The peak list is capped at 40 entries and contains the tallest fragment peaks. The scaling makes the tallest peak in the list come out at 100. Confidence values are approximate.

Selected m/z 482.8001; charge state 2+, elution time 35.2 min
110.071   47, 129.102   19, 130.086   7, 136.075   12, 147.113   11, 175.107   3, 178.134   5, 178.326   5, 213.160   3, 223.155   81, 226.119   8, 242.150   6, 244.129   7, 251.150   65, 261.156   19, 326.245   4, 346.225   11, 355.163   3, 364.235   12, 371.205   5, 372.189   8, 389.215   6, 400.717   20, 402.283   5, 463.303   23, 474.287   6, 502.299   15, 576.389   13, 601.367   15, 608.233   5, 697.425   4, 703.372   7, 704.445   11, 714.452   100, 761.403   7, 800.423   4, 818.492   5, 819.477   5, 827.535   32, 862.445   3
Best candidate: HILVLQNK, probability 0.99
Mods: none
Theoretical neutral mass: 963.5866 Da
Share of listed intensity explained: 85%
Bonds covered: 7 of 7
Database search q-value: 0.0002
Neutral mass: 963.586 Da
Peak annotations: 110.07 [H immonium]; 129.10 [y1-18]; 130.09 [y1-17]; 147.11 [y1]; 213.16 [int(LV)]; 223.16 [a2]; 242.15 [int(LQ)]; 244.13 [y2-17]; 251.15 [b2]; 261.16 [y2]; 326.25 [int(ILV)]; 346.23 [b3-18]; 364.24 [b3]; 371.21 [y3-18]; 372.19 [y3-17]; 389.22 [y3]; 463.30 [b4]; 474.29 [prec-17^2+]; 502.30 [y4]; 576.39 [b5]; 601.37 [y5]; 697.43 [y6-17]; 704.45 [b6]; 714.45 [y6]; 818.49 [b7]; 827.54 [y7]

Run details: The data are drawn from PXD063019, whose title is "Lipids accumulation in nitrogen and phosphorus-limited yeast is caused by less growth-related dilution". The study's record names Yarrowia lipolytica and Rhodotorula toruloides. Experimental condition: strain: IFO0880; material: cells; method: label-free data-dependent acquisition, Orbitrap Fusion Lumos. Proteins were cut into peptides with trypsin. The spectra were recorded with HCD fragmentation.